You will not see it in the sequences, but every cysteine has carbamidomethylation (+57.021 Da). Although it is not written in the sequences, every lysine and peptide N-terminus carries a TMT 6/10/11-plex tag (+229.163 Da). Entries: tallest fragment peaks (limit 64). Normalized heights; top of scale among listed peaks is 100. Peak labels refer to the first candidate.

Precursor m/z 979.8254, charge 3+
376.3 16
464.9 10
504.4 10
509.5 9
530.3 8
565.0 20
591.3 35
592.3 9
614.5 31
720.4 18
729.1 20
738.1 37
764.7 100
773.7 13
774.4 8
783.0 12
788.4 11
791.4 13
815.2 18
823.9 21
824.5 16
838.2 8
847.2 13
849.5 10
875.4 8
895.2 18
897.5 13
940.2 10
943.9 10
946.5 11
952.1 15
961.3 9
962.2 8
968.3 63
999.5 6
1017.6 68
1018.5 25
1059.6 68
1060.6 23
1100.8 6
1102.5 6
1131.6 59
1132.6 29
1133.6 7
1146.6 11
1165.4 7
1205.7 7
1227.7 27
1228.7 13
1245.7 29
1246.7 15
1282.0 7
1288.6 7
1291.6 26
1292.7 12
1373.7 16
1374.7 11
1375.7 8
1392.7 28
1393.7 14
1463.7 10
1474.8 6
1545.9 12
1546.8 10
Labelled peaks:
* 376.3 = y1
* 504.4 = y2
* 509.5 = y7(2+)
* 530.3 = b8(2+)
* 591.3 = y3
* 592.3 = y3 isotope
* 720.4 = y4
* 729.1 = b12-H2O(2+)
* 738.1 = b12(2+)
* 764.7 = b13-H2O(2+)
* 773.7 = b13(2+)
* 783.0 = y12(2+)
* 788.4 = b5
* 791.4 = y5
* 815.2 = b14-H2O(2+)
* 823.9 = b14(2+)
* 847.2 = y13(2+)
* 875.4 = b6
* 940.2 = y15(2+)
* 946.5 = b7
* 952.1 = b16-H2O(2+)
* 961.3 = b16(2+)
* 999.5 = y7-H2O
* 1017.6 = y7
* 1018.5 = y7 isotope
* 1059.6 = b8
* 1060.6 = b8 isotope
* 1100.8 = b19-H2O(2+)
* 1131.6 = y8
* 1132.6 = y8 isotope
* 1146.6 = b9
* 1227.7 = b10-H2O
* 1228.7 = b10-H2O isotope
* 1245.7 = b10
* 1246.7 = b10 isotope
* 1282.0 = b22(2+)
* 1291.6 = y9
* 1292.7 = y9 isotope
* 1373.7 = b11
* 1392.7 = y10
* 1393.7 = y10 isotope
* 1463.7 = y11
* 1474.8 = b12
* 1545.9 = b13
* 1546.8 = b13 isotope
Likeliest peptide: CVDALSAISVQTATCNPEAESQK
ID confidence: 0.99
Next best: none
PTMs: only the fixed ones
Explained intensity: 78%
Bonds covered: 17 of 22
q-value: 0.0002
From protein: Macrophage mannose receptor 1 (Mrc1, D3ZD31)
Location: 42-64
Neutral mass: 2936.454 Da
Order not shown by the fragments: C1-L5, P17-E18

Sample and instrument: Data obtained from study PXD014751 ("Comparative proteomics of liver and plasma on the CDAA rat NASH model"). The sample was sourced from Rattus norvegicus. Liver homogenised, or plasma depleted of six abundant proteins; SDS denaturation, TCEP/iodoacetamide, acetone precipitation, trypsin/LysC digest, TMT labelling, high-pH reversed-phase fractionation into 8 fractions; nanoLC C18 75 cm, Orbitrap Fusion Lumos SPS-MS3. Conditions of this sample: strain: Han Wistar (RjHan:WI); time: 12 weeks on diet; diet: CDAA and CSAA animals mixed in one TMT plex. The digestion used trypsin. For these measurements the instrument was Orbitrap Fusion Lumos and fragmentation was done by CID. Fragment masses are of low resolution, good to about 0.5 m/z.